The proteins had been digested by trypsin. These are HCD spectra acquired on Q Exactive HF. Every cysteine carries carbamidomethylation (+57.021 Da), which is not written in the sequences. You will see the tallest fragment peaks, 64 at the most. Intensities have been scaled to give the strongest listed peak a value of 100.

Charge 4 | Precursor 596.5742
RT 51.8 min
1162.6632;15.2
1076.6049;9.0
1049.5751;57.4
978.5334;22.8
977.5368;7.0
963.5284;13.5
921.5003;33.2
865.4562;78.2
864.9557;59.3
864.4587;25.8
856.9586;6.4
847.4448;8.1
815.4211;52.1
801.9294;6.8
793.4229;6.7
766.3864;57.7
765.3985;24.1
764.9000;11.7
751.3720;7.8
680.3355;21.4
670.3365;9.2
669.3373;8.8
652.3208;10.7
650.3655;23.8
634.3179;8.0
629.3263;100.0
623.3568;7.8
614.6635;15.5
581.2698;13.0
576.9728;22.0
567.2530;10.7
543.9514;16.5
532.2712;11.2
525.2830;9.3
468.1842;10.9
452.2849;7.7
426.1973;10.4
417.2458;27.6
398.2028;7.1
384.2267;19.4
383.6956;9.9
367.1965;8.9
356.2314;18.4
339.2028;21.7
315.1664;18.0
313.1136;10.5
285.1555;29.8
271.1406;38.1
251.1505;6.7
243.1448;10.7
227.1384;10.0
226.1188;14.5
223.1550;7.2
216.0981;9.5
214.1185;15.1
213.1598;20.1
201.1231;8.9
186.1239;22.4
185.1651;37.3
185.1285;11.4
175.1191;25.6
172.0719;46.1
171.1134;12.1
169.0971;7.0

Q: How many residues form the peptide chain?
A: 22 amino acid residues.

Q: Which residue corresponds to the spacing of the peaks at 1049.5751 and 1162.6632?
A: A gap of 113.0881 fits leucine or isoleucine (L/I), residue mass 113.0841.

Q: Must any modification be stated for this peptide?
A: The answer is no.

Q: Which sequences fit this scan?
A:
1. SALGNVIVTNDHIALVHPDIER (0.99)

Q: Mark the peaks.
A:
* 629.33 = y5
* 865.46 = y7
* 864.96 = y15^2
* 766.39 = y6
* 1049.58 = y9
* 815.42 = y14^2
* 172.07 = int GN
* 271.14 = int GNV
* 185.17 = int VI-28
* 921.50 = y16^2
* 285.16 = int LGN
* 417.25 = y3
* 175.12 = y1
* 650.37 = y11^2
* 978.53 = y8
* 186.12 = int NV-28
* 576.97 = y15^3
* 213.16 = int VI
* 384.23 = int LGNV
* 315.17 = y5^2
* 543.95 = y14^3
* 614.66 = y16^3
* 1162.66 = y10
* 214.12 = int NV
* 171.11 = int LG
* 764.90 = y13^2
* 185.13 = int AL
* 532.27 = y4
* 468.18 = int TNDH
* 426.20 = b5-17
* 383.70 = y6^2
* 216.10 = int TN
* 525.28 = y9^2
* 201.12 = int VT
* 847.44 = y7-18
* 223.16 = int HI-28
* 251.15 = int HI

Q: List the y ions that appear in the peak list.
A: y1, y3, y4, y5, y6, y7, y8, y9, y10, y11, y13, y14, y15 and y16.

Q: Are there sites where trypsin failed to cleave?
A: The peptide contains none.

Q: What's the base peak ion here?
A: At m/z 629.3263: y5, corresponding to the last 5 residues (PDIER), charge 1+.